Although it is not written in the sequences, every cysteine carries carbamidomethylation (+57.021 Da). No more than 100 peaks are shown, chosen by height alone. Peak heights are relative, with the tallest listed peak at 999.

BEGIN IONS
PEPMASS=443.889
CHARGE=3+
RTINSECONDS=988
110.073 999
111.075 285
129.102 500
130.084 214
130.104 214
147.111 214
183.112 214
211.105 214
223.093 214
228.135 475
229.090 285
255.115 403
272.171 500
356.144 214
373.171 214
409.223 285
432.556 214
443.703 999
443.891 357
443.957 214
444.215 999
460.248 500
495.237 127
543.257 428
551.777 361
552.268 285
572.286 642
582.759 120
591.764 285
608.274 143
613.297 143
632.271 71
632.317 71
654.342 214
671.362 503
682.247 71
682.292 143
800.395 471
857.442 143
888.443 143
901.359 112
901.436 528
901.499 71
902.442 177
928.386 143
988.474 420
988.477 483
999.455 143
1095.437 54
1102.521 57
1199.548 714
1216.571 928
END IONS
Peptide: INNSTEVYHPR - 99%
Molecular formula: C57H88N18O19; Calculated monoisotopic mass: 1328.6473 Da; Share of listed intensity explained: 49%; Bond coverage: 9 of 10; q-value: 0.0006; Organism: Cicer arietinum; Neutral mass: 1328.645 Da
Peak labels: 110.073: immonium H | 211.105: b2-NH3 | 228.135: b2 | 229.090: internal NN | 272.171: y2 | 409.223: y3 | 543.257: y9-NH3^2 | 551.777: y9^2 | 572.286: y4 | 654.342: y5-NH3 | 671.362: y5 | 800.395: y6 | 901.436: y7 | 902.442: y7 isotope | 988.477: y8 | 1102.521: y9 | 1199.548: y10-NH3 | 1216.571: y10

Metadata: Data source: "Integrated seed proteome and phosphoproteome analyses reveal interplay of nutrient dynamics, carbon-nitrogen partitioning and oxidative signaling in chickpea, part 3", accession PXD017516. Sample origin: Cicer arietinum. Digestion protease: trypsin. Analysis was carried out on TripleTOF 6600.